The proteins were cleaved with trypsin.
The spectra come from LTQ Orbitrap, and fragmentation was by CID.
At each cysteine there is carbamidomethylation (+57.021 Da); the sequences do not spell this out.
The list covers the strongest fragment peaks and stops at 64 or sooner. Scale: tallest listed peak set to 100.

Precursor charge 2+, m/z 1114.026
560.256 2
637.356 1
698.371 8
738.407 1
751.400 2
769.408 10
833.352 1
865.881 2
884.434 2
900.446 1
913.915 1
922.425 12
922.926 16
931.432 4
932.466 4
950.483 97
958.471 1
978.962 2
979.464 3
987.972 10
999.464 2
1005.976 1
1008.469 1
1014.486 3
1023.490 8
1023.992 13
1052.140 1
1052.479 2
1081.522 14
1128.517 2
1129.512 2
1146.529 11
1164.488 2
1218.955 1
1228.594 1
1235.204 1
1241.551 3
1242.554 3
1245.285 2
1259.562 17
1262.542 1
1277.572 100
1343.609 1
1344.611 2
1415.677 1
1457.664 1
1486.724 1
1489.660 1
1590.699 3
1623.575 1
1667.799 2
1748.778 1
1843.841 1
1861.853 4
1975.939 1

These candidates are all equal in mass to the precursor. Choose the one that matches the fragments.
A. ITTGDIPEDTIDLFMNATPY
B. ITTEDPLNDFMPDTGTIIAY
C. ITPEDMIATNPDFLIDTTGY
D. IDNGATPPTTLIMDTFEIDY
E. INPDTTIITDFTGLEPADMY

B

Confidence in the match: high, 99%
Annotated peaks:
- 637.356: y6+
- 738.407: y7+
- 950.483: y9+
- 1081.522: y10+
- 1228.594: y11+
- 1343.609: y12+
- 1457.664: y13+
- 1667.799: y15+
- 560.256: b5+
- 884.434: b8+
- 999.464: b9+
- 1146.529: b10+
- 1277.572: b11+
- 1489.660: b13+
- 1590.699: b14+
- 1748.778: b16+
- 1861.853: b17+
- 932.466: y9-H2O+
- 1128.517: b10-H2O+
- 1129.512: b10-NH3+
- 1259.562: b11-H2O+
- 1843.841: b17-H2O+
- 1344.611: y12+ isotope